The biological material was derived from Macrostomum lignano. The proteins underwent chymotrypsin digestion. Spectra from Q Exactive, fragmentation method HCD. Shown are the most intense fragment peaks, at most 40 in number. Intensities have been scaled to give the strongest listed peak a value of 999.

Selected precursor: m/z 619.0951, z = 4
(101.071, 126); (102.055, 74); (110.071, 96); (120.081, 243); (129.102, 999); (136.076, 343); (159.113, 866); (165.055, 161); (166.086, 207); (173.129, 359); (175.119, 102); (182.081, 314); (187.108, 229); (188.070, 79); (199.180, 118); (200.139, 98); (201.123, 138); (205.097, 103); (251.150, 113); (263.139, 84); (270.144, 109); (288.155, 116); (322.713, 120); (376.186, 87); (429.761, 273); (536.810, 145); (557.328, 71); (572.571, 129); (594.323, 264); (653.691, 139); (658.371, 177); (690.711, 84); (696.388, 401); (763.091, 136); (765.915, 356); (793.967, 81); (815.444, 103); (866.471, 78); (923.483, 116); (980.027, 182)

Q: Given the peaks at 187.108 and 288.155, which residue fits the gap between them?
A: The two peaks differ by 101.047; this matches threonine (T), residue mass 101.048.

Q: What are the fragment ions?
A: Imm-Q (101.07), a(2) (159.11), int VT-CO (173.13), y(1) (175.12), b(2) (187.11), int VT (201.12), b(3)-H2O (270.14), b(3) (288.16), y(5)++ (322.71), y(7)++ (429.76), y(9)++ (536.81), y(20)++++ (572.57), y(10)++ (594.32), y(17)+++ (653.69), y(11)++ (658.37), y(18)+++ (696.39), y(20)+++ (763.09), y(13)++ (765.92), y(14)++ (815.44), y(16)++ (923.48), y(17)++ (980.03)

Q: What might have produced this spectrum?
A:
* SVTVKLDTVSQKDVDVDRITVR (confident)